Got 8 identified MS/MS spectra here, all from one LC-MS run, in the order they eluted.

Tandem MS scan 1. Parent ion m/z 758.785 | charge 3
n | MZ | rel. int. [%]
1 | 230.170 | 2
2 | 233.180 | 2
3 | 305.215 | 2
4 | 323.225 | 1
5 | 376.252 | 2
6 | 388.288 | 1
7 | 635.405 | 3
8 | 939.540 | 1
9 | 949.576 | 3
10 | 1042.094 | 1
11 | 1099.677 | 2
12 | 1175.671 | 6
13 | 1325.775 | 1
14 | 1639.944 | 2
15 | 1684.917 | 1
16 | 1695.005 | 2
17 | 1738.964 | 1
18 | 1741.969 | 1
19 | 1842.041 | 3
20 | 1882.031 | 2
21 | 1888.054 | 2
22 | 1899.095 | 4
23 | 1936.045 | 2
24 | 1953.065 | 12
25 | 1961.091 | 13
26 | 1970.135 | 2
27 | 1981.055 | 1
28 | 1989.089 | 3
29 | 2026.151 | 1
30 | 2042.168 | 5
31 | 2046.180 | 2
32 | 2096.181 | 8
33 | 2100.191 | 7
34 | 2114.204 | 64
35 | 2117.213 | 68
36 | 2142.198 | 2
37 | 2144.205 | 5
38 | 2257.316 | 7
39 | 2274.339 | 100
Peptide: (+304.21)-AGFSK(+304.21)PEASRPSK(+304.21)
Confidence: 90%
Not ruled out: none close
Molecular formula: C83[13C]21H171N21[15N]6O28; Share of listed intensity explained: 37%; Measured neutral mass: 2273.333 Da; Residues the ladder does not order: G2-F3, S4-K5, P6-E7, A8-R10, P11-K13
What each peak is: 305.215: cleaved tag | 376.252: b1+ | 635.405: y3+ | 949.576: y6+ | 1099.677: b5+ | 1175.671: y8+ | 1325.775: b7+ | 1639.944: b10+ | 1695.005: y10+ | 1899.095: y12+ | 2274.339: precursor+

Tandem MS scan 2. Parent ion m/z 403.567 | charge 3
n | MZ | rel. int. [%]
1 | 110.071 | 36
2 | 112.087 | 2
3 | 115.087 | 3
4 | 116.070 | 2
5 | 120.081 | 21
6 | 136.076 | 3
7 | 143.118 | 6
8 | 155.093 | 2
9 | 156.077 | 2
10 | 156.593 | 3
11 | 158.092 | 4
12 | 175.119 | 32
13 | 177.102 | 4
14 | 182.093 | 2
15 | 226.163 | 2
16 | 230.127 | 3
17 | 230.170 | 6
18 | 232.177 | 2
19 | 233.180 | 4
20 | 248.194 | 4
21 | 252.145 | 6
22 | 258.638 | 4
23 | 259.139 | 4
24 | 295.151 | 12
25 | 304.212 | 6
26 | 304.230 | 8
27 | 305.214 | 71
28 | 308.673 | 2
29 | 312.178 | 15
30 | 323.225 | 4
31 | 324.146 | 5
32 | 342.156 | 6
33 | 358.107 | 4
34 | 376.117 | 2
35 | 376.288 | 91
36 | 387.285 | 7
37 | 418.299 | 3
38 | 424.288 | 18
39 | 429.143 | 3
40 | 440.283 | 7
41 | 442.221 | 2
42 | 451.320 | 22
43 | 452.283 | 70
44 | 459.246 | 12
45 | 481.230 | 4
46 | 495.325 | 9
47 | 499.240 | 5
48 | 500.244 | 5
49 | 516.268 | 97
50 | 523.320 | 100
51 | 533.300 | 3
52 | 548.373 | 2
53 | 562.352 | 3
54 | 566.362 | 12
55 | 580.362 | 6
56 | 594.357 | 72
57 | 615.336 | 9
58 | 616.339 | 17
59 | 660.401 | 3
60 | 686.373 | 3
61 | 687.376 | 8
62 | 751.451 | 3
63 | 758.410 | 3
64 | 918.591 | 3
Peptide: (+304.21)-FAAVGFHR
Confidence: 99%
Not ruled out: none close
Molecular formula: C51[13C]7H86N14[15N]2O12; Share of listed intensity explained: 69%; Measured neutral mass: 1207.679 Da; Residues the ladder does not order: none
What each peak is: 110.071: Imm-H | 112.087: Imm-R-NH3 | 120.081: Imm-F | 156.593: y2++ | 158.092: y1-NH3+ | 175.119: y1+ | 230.127: y3++ | 258.638: y4++ | 295.151: y2-NH3+ | 305.214: cleaved tag | 312.178: y2+ | 342.156: internal GFH | 424.288: a1+ | 442.221: y3-NH3+ | 452.283: b1+ | 459.246: y3+ | 495.325: a2+ | 499.240: y4-NH3+ | 516.268: y4+ | 523.320: b2+ | 566.362: a3+ | 594.357: b3+ | 615.336: y5+ | 686.373: y6+

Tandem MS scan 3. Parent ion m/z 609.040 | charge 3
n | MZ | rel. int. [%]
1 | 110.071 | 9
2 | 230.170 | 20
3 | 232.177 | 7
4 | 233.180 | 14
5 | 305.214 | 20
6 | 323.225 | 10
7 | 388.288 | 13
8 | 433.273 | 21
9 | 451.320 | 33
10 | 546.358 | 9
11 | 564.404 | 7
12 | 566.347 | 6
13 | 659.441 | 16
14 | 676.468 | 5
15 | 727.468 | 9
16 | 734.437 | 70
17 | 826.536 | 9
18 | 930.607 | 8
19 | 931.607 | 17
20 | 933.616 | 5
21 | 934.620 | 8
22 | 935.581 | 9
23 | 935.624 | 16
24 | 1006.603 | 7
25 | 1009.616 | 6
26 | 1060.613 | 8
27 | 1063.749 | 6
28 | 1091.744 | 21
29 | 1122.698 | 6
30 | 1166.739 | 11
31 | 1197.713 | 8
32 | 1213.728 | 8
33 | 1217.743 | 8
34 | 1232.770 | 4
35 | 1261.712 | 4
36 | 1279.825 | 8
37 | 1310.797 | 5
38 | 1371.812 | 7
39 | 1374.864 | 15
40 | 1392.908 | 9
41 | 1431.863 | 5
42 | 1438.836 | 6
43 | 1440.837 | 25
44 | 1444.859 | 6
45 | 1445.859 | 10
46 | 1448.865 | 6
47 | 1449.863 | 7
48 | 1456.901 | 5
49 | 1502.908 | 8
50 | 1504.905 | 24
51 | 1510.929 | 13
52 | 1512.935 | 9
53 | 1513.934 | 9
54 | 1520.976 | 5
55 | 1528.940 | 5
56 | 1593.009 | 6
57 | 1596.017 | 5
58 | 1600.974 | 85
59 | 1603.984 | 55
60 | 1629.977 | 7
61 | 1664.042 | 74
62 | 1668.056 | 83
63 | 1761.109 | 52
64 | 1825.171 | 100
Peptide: (+304.21)-M(+15.99)K(+304.21)DVYLK(+304.21)
Confidence: 90%
Not ruled out: none close
Molecular formula: C65[13C]21H144N12[15N]6O21S; Share of listed intensity explained: 9%; Measured neutral mass: 1824.098 Da; Residues the ladder does not order: M1-D3
What each peak is: 305.214: cleaved tag | 451.320: y1+ | 564.404: y2+ | 727.468: y3+ | 826.536: y4+ | 935.581: b3-CH4SO+ | 1197.713: b5-CH4SO+ | 1261.712: b5+ | 1310.797: b6-CH4SO+

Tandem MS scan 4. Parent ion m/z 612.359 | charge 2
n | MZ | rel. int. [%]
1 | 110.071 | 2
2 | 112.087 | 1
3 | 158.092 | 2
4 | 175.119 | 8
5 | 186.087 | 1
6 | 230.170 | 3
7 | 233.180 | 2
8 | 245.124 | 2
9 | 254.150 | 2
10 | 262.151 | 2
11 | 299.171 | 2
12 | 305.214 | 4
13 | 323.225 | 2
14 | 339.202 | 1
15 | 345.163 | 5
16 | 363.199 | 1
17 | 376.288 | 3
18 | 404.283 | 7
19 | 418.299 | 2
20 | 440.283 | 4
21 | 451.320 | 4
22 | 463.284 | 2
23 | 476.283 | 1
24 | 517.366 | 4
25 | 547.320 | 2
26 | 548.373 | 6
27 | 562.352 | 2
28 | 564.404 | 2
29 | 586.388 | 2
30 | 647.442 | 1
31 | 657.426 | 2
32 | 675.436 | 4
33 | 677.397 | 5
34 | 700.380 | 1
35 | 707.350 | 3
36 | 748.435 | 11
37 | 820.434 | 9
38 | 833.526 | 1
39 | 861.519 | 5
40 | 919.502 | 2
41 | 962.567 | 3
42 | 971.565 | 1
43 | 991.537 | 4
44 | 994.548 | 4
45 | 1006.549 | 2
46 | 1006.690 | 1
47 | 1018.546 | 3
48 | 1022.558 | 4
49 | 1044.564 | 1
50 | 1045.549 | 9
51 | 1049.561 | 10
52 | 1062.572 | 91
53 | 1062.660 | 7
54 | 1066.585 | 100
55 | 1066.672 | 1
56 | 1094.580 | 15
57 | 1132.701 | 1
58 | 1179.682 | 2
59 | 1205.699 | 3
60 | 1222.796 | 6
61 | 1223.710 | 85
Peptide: (+304.21)-VIC(+57.02)ALTSR
Confidence: 90%
Not ruled out: none close
Molecular formula: C46[13C]7H95N13[15N]2O15S; Share of listed intensity explained: 33%; Measured neutral mass: 1222.703 Da; Residues the ladder does not order: none
What each peak is: 112.087: Imm-R-NH3 | 158.092: y1-NH3+ | 175.119: y1+ | 245.124: y2-NH3+ | 262.151: y2+ | 305.214: cleaved tag | 363.199: y3+ | 376.288: a1+ | 404.283: b1+ | 476.283: y4+ | 517.366: b2+ | 547.320: y5+ | 677.397: b3+ | 707.350: y6+ | 748.435: b4+ | 820.434: y7+ | 833.526: a5+ | 861.519: b5+ | 962.567: b6+ | 1223.710: precursor+

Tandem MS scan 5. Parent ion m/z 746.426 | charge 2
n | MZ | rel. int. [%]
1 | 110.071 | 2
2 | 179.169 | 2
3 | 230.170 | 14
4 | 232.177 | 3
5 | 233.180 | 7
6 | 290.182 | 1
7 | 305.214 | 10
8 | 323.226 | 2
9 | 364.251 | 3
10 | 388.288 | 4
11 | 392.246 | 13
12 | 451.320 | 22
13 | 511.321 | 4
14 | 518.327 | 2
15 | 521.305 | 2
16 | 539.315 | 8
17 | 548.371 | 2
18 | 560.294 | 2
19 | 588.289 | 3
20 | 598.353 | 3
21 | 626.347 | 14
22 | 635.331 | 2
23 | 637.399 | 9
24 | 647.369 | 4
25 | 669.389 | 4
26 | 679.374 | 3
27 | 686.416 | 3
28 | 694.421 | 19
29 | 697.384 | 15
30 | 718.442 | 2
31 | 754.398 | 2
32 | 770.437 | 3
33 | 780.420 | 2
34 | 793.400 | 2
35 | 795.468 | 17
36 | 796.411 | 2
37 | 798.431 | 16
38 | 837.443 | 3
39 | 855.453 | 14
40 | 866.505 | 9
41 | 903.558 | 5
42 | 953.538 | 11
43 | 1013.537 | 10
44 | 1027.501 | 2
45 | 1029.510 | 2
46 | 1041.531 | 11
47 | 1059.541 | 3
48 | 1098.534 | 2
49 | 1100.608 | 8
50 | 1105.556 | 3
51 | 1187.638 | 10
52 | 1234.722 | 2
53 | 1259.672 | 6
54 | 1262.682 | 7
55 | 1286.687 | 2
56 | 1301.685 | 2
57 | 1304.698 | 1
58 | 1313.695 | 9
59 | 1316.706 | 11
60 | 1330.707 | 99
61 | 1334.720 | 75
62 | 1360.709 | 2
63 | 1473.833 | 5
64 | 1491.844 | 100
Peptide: (+304.21)-SFSATGWK(+304.21)
Confidence: 99%
Not ruled out: none close
Molecular formula: C57[13C]14H108N12[15N]4O18; Share of listed intensity explained: 52%; Measured neutral mass: 1490.837 Da; Residues the ladder does not order: none
What each peak is: 305.214: cleaved tag | 364.251: a1+ | 392.246: b1+ | 451.320: y1+ | 511.321: a2+ | 521.305: b2-H2O+ | 539.315: b2+ | 598.353: a3+ | 626.347: b3+ | 637.399: y2+ | 669.389: a4+ | 679.374: b4-H2O+ | 694.421: y3+ | 697.384: b4+ | 770.437: a5+ | 780.420: b5-H2O+ | 795.468: y4+ | 798.431: b5+ | 837.443: b6-H2O+ | 855.453: b6+ | 866.505: y5+ | 953.538: y6+ | 1013.537: a7+ | 1041.531: b7+ | 1100.608: y7+ | 1491.844: precursor+

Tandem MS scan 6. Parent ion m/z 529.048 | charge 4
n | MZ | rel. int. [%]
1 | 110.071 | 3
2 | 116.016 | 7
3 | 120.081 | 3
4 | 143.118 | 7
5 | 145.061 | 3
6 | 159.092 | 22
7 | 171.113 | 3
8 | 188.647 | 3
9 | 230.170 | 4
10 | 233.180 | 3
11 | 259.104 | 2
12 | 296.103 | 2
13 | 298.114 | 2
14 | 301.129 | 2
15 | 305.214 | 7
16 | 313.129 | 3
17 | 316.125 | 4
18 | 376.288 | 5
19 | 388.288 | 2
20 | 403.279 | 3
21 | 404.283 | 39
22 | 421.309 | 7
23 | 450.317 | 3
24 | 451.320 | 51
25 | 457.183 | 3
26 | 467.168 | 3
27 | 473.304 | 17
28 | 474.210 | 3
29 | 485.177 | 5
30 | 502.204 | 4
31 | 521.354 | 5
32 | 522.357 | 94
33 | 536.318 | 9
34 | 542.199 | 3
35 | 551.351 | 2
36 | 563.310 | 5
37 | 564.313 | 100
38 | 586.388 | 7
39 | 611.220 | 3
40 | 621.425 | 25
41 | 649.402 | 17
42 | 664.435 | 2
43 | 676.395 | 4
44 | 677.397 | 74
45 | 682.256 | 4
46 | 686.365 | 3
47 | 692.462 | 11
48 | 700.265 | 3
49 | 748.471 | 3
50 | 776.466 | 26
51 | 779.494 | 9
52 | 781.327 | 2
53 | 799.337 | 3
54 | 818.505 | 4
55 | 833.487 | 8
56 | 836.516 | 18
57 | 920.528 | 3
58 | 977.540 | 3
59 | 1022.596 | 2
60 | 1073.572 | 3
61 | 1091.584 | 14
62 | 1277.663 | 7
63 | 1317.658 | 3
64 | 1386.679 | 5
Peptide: (+304.21)-VC(+57.02)IVGSGNWGSAVAK(+304.21)
Confidence: 99%
Not ruled out: none close
Molecular formula: C81[13C]14H155N21[15N]4O26S; Share of listed intensity explained: 81%; Measured neutral mass: 2112.163 Da; Residues the ladder does not order: none
What each peak is: 143.118: internal AV-CO | 145.061: internal GS | 159.092: Imm-W | 171.113: internal AV | 259.104: internal SGN | 301.129: internal NW | 305.214: cleaved tag | 316.125: internal GSGN | 376.288: a1+ | 404.283: b1+ | 451.320: y1+ | 522.357: y2+ | 536.318: a2+ | 564.313: b2+ | 621.425: y3+ | 649.402: a3+ | 677.397: b3+ | 692.462: y4+ | 748.471: a4+ | 776.466: b4+ | 779.494: y5+ | 818.505: y6-H2O+ | 833.487: b5+ | 836.516: y6+ | 920.528: b6+ | 977.540: b7+ | 1022.596: y7+ | 1073.572: b8-H2O+ | 1091.584: b8+ | 1277.663: b9+ | 1317.658: b10-NH3+

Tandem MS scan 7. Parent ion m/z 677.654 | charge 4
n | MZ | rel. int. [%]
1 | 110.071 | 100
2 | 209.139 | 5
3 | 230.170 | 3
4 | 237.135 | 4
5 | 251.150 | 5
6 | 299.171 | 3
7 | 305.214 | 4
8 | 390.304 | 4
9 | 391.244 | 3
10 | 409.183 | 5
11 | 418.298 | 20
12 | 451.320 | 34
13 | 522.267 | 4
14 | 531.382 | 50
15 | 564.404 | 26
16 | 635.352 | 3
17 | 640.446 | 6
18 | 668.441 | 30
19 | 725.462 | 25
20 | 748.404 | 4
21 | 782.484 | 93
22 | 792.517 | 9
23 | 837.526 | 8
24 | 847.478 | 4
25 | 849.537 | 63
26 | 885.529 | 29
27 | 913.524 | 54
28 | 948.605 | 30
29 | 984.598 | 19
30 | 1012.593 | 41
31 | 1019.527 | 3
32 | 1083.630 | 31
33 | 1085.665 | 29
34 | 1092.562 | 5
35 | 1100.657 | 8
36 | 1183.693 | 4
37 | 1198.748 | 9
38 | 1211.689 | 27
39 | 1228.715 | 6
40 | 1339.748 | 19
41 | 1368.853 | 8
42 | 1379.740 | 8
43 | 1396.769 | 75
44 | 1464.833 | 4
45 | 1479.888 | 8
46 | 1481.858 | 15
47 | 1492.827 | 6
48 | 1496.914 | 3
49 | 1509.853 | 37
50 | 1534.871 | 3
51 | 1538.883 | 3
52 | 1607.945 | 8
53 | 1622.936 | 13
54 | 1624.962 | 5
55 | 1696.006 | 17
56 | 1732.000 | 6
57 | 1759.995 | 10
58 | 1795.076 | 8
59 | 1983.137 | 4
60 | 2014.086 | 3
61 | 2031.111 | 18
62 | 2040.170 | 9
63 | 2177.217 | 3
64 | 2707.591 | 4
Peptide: (+304.21)-ILHGGMVAQQGLLHVGDIIK(+304.21)
Confidence: 99%
Not ruled out: none close
Molecular formula: C110[13C]14H209N29[15N]4O31S; Share of listed intensity explained: 94%; Measured neutral mass: 2706.587 Da; Residues the ladder does not order: none
What each peak is: 110.071: Imm-H | 209.139: internal HV-CO | 237.135: internal HV | 251.150: internal LH | 299.171: internal VAQ | 305.214: cleaved tag | 390.304: a1+ | 409.183: internal HVGD | 418.298: b1+ | 451.320: y1+ | 531.382: b2+ | 564.404: y2+ | 640.446: a3+ | 668.441: b3+ | 725.462: b4+ | 782.484: b5+ | 792.517: y4+ | 849.537: y5+ | 885.529: a6+ | 913.524: b6+ | 948.605: y6+ | 984.598: a7+ | 1012.593: b7+ | 1083.630: b8+ | 1085.665: y7+ | 1183.693: a9+ | 1198.748: y8+ | 1211.689: b9+ | 1339.748: b10+ | 1368.853: y10+ | 1379.740: b11-NH3+ | 1396.769: b11+ | 1479.888: y11-NH3+ | 1481.858: a12+ | 1492.827: b12-NH3+ | 1496.914: y11+ | 1509.853: b12+ | 1607.945: y12-NH3+ | 1622.936: b13+ | 1624.962: y12+ | 1696.006: y13+ | 1732.000: a14+ | 1759.995: b14+ | 1795.076: y14+ | 1983.137: y16+ | 2014.086: b17-NH3+ | 2031.111: b17+ | 2040.170: y17+ | 2177.217: y18+ | 2707.591: precursor+

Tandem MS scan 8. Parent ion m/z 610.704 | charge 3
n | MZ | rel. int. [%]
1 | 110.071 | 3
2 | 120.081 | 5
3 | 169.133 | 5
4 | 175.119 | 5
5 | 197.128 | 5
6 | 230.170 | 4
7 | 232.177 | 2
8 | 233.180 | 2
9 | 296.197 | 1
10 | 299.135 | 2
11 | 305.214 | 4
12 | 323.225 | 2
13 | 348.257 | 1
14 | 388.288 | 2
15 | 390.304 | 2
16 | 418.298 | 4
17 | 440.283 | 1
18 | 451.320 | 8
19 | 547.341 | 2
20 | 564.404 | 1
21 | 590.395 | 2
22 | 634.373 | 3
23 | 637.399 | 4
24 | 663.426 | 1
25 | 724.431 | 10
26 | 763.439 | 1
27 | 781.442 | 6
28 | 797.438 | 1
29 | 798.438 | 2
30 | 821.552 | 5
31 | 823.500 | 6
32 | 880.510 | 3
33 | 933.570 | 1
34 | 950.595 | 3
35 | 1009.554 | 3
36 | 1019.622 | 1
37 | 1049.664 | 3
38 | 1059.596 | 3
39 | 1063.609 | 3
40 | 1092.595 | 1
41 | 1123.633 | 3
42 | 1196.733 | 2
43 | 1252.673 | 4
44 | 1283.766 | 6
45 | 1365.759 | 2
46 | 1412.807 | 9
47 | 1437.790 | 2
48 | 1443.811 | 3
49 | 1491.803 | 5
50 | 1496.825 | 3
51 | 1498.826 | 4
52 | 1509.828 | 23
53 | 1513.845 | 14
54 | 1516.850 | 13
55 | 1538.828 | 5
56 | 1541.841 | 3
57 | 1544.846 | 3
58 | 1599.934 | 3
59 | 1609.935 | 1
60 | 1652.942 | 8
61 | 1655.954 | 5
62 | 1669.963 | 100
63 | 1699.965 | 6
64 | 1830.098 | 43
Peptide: (+304.21)-IESFVETLK(+304.21)R
Confidence: 99%
Not ruled out: none close
Molecular formula: C71[13C]14H142N16[15N]4O23; Share of listed intensity explained: 28%; Measured neutral mass: 1829.090 Da; Residues the ladder does not order: T7-K9
What each peak is: 120.081: Imm-F | 175.119: y1+ | 305.214: cleaved tag | 390.304: a1+ | 418.298: b1+ | 547.341: b2+ | 590.395: y2-NH3+ | 634.373: b3+ | 781.442: b4+ | 821.552: y4+ | 880.510: b5+ | 933.570: y5-NH3+ | 950.595: y5+ | 1009.554: b6+ | 1049.664: y6+ | 1092.595: b7-H2O+ | 1196.733: y7+ | 1283.766: y8+ | 1412.807: y9+ | 1830.098: precursor+

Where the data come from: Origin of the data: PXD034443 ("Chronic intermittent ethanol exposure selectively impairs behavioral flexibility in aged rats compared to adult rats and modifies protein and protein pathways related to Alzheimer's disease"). Sample species: Rattus norvegicus. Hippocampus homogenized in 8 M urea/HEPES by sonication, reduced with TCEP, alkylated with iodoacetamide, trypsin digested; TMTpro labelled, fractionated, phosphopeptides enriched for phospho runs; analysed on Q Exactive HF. Recorded for this sample: material: hippocampus; time: aged (70 weeks old at start); tmt mix: ethanol gavage and water gavage rats; fraction: 5. Digestion protease: trypsin. Data acquired on Q Exactive HF.